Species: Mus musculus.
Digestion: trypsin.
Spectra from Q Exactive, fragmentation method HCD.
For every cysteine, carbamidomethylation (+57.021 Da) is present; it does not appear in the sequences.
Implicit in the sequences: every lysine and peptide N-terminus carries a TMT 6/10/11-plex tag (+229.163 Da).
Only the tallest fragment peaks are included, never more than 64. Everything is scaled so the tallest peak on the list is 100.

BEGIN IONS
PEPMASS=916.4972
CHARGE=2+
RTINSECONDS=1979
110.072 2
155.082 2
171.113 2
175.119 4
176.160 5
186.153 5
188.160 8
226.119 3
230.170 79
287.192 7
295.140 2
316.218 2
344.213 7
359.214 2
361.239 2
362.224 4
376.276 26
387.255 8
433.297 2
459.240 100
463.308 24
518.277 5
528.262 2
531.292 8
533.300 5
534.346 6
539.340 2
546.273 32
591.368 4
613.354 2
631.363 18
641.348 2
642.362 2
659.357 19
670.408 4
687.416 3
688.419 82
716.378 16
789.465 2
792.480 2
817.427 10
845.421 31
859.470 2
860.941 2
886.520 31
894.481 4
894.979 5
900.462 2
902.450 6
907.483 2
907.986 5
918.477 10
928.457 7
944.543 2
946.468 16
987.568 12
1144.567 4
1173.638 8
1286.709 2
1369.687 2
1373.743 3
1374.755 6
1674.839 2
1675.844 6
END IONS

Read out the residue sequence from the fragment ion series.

Precursor m/z = 916.4972, charge = 2+, neutral mass = 1830.980 Da.

y series read C-terminus first; origin at water plus a proton (19.018):
y1 376.276: +357.258 = K(+229.16)
y2 463.308: +87.032 = S
y3 534.346: +71.038 = A
y4 591.368: +57.022 = G
y5 688.419: +97.051 = P
y6 789.465: +101.046 = T
y7 886.520: +97.055 = P
y8 987.568: +101.048 = T
y? 1173.638: +186.070 = a gap that fits W, or A + D, or E + G (order open)
y? 1286.709: +113.071 = L/I
y? 1373.743: +87.034 = S
MH+ - last y ion: 458.24 = a gap that fits D + N, after taking off the terminal +229.16 (order open)

Reading the b ions from the N-terminus, with a proton (1.007) as the start:
b1 287.192: +286.185 = G with the terminal +229.16
b2 344.213: +57.021 = G
b3 459.240: +115.027 = D
b4 546.273: +87.033 = S
b5 659.357: +113.084 = L/I
b6 716.378: +57.021 = G
b7 845.421: +129.043 = E
b8 946.468: +101.047 = T
b10 1144.567: +198.099 = a gap that fits P + T (order open)
b? 1369.687: +225.120 = a gap that fits P + Q (order open)
From the final b ion to the full peptide (MH+, water subtracted): 444.29 = a gap that fits K(+229.16) + S (order open)

The spectrum matches GGDSIGETPTPGASK, whose calculated mass is 1830.973 Da. These steps cannot tell L from I.

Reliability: 99%
Matched peaks: y1 376.276; y2 463.308; y3 534.346; y4 591.368; y5 688.419; y6 789.465; y7 886.520; y8 987.568; y10 1173.638; y11 1286.709; y12 1373.743; b1 287.192; b2 344.213; b3 459.240; b4 546.273; b5 659.357; b6 716.378; b7 845.421; b8 946.468; b10 1144.567; b13 1369.687; y5-H2O 670.408; b4-H2O 528.262; b5-H2O 641.348; b8-H2O 928.457; a2 316.218; a4 518.277; a5 631.363; a7 817.427; a8 918.477; prec-H2O++ 907.483; prec-NH3++ 907.986; internal PG 155.082; internal IG 171.113; internal PGA 226.119; intact tag 230.170